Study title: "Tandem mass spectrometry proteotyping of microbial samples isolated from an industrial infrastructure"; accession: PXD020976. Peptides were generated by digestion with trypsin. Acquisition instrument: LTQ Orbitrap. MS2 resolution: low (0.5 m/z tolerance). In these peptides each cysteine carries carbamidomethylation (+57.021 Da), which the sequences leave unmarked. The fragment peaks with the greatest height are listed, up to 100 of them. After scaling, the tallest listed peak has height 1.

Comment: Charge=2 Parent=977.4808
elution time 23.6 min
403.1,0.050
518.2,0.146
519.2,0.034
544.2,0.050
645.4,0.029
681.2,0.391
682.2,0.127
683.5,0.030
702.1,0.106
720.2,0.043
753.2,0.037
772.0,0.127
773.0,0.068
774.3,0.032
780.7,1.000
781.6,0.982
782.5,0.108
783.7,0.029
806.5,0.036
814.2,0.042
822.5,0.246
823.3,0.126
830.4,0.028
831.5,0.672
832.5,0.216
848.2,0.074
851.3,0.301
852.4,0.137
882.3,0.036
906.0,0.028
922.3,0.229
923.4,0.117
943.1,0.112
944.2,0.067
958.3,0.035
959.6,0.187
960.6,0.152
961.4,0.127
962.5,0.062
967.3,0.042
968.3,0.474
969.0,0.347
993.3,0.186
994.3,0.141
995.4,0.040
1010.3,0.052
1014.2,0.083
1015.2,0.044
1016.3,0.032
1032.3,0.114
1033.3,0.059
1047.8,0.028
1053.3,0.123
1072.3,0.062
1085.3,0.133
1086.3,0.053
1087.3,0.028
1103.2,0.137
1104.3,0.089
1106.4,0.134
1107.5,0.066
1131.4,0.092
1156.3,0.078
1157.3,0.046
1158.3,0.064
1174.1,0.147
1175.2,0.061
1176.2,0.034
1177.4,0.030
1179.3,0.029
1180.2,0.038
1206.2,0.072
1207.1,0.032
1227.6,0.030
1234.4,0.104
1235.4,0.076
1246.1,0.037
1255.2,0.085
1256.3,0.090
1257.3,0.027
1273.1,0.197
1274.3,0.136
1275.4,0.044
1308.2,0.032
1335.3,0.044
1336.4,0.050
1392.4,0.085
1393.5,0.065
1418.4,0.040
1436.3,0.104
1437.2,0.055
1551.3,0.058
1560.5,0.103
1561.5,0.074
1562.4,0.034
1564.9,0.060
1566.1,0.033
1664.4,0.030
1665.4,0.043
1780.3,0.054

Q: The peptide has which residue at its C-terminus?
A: The residue is arginine (R).

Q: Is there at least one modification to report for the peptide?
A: The answer is no.

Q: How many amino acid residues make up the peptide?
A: Number of residues: 18.

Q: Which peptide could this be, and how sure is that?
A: YETPAGTQLAAAVYDIDR
Confidence: 99%

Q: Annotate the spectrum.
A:
780.7	y15^2
831.5	y16^2
968.3	p-H2O^2
681.2	y5
851.3	y7
822.5	y16-H2O^2
922.3	y8
993.3	y9
518.2	y4
994.3	y9+i
852.4	y7+i
1103.2	b11
1106.4	y10
1085.3	b11-H2O
772.0	y15-H2O^2
682.2	y5+i
923.4	y8+i
1032.3	b10
702.1	b7-H2O
1234.4	y11
1560.5	y15
1104.3	b11+i
1392.4	y13
1235.4	y11+i
848.2	b8
1561.5	y15+i
1107.5	y10+i
1393.5	y13+i
1033.3	b10+i
403.1	y3
544.2	b5-H2O
720.2	b7
519.2	y4+i
830.4	b8-H2O

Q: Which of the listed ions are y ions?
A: y3, y4, y5, y7, y8, y9, y10, y11, y13, y15 and y16.

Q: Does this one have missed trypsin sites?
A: Missed sites: 0.